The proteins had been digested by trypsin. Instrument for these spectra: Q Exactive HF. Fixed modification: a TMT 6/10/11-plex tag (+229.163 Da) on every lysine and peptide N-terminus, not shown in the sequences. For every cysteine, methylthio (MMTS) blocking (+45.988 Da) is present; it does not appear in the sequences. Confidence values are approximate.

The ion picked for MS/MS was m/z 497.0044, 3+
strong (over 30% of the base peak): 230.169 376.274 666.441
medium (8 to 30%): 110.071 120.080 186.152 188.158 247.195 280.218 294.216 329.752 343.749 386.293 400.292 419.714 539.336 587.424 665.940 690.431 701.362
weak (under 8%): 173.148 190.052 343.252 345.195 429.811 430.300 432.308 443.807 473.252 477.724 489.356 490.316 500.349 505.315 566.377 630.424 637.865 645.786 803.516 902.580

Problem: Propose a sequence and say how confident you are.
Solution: KVISLNK (secure)

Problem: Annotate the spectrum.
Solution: 230.169 [intact tag], 294.216 [b1++], 343.749 [b2++], 376.274 [y1+], 400.292 [b3++], 443.807 [b4++], 490.316 [y2+], 500.349 [b5++], 587.424 [b1+], 690.431 [y4+], 803.516 [y5+], 902.580 [y6+]

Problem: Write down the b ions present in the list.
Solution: b1, b2, b3, b4 and b5.

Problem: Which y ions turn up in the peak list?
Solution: y1, y2, y4, y5 and y6.

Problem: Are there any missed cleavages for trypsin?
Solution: missed=1; after K1.